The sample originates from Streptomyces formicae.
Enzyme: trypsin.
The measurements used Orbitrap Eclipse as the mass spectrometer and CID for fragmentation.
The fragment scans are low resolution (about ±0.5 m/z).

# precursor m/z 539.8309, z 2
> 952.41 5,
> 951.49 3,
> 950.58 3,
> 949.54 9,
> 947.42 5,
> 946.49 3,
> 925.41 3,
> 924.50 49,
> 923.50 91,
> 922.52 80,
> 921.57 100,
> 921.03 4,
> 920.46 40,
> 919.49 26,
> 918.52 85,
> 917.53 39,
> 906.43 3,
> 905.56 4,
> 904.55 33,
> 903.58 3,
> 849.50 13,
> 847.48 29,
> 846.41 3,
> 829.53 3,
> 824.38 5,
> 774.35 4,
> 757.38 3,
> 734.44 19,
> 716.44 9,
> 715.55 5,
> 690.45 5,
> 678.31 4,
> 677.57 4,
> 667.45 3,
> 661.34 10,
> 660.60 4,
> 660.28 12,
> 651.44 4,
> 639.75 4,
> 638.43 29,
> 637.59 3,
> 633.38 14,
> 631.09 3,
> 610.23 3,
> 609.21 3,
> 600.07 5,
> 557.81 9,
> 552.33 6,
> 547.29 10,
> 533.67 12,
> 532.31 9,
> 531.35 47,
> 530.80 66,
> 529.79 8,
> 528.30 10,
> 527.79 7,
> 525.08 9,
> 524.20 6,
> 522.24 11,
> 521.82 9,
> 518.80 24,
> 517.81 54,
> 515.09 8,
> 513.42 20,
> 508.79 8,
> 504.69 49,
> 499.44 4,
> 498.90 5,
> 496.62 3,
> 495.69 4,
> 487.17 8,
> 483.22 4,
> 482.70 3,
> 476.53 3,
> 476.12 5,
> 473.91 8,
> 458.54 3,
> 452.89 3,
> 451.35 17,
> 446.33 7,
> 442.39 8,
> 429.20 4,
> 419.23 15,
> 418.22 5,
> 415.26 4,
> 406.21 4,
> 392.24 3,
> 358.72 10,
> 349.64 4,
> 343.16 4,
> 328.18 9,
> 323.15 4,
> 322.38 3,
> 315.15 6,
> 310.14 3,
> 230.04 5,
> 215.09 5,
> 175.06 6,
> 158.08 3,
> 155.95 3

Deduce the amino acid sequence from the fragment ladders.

Precursor at m/z 539.8309 and 2+, hence neutral mass 1077.647 Da.

y fragments, read from the C-terminus, starting with one water and one proton (19.018):
y1 175.06: +156.04 = R
y(n) 446.33: +271.27 = a gap that may be D + R (this step gives no order)
y(n) 547.29: +100.96 = T
y(n) 660.28: +112.99 = L/I
Remaining mass between the last y ion and MH+: 418.37 = N with the terminal +304.21

The b ions, taken from the N-terminus, build up from a proton (1.007):
b1 419.23: +418.22 = N with the terminal +304.21
b2 532.31: +113.08 = L/I
b3 633.38: +101.07 = T
b4 734.44: +101.06 = T
b5 847.48: +113.04 = L/I
b6 904.55: +57.07 = G
Delta (MH+ - H2O - last b): 156.09 = R

Calculated mass 1077.647 Da; matched peptide [TMTpro]-NITTLGR. Telling L from I takes more than these masses.

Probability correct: 99%
Assignments:
y1: 175.06
y4: 446.33
y5: 547.29
y6: 660.28
b1: 419.23
b2: 532.31
b3: 633.38
b4: 734.44
b5: 847.48
b6: 904.55
y1-NH3: 158.08
y3-NH3: 328.18
y4-NH3: 429.20
b4-H2O: 716.44
b5-H2O: 829.53
parent-H2O(2+): 530.80
b6+i: 905.56